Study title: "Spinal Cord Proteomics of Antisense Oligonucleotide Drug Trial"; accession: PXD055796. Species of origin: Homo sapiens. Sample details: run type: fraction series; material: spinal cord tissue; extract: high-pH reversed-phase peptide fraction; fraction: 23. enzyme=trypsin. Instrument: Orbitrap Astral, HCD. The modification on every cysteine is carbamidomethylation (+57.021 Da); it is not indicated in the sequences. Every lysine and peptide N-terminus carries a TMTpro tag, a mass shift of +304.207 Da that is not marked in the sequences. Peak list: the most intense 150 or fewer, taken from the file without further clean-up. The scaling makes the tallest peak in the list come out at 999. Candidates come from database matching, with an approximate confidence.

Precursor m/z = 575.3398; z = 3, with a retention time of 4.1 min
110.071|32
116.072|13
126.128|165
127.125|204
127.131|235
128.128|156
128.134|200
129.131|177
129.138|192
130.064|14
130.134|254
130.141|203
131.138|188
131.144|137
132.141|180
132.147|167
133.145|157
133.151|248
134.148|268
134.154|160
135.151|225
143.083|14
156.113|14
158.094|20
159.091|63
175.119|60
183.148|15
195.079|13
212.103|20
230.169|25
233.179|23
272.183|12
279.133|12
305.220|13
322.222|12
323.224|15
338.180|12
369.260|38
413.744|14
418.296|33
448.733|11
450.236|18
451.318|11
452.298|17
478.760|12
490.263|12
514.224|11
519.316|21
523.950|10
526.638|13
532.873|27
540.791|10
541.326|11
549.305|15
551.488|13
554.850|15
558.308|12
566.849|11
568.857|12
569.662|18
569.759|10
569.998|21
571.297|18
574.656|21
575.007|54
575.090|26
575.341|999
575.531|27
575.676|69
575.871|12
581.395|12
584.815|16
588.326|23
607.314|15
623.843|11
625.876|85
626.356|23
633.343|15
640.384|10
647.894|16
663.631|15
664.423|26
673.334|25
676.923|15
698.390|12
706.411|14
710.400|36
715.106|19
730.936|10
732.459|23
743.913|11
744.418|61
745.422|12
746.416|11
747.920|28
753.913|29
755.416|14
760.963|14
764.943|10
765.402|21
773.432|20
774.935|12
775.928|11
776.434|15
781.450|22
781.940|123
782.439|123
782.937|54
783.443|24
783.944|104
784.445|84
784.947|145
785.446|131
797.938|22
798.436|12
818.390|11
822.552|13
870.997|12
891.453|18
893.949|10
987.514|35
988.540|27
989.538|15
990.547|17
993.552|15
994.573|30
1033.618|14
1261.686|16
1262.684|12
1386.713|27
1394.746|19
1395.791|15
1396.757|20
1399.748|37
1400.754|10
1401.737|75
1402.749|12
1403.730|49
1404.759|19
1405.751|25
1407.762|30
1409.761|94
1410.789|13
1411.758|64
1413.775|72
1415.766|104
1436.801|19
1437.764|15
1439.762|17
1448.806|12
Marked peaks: 175.12 (y1) | 588.33 (y4) | 744.42 (y6) | 987.51 (y8) | 369.26 (b1++) | 519.32 (b4++) | 568.86 (b5++) | 625.88 (b6++) | 1436.80 (b7) | 158.09 (y1-NH3) | 571.30 (y4-NH3) | 710.40 (b7-NH3++) | 569.66 (precursor-NH3+++) | 575.34 (precursor+++) | 159.09 (imm W) | 126.13 (tag reporter) | 127.13 (tag reporter) | 127.13 (tag reporter) | 128.13 (tag reporter) | 128.13 (tag reporter) | 129.13 (tag reporter) | 129.14 (tag reporter) | 130.13 (tag reporter) | 130.14 (tag reporter) | 131.14 (tag reporter) | 131.14 (tag reporter) | 132.14 (tag reporter) | 132.15 (tag reporter) | 133.15 (tag reporter) | 133.15 (tag reporter) | 134.15 (tag reporter) | 134.15 (tag reporter) | 135.15 (tag reporter) | 570.00 (precursor-NH3+++ M+1) | 575.68 (precursor+++ M+1) | 745.42 (y6 M+1)
Leading candidate: KNEGVNWLR - very strong
Modifications: only the fixed ones; Monoisotopic mass: 1723.0026 Da; Error: -2.9 ppm; Matched intensity: 64%; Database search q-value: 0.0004; Order not fixed by the main ion series: N2-E3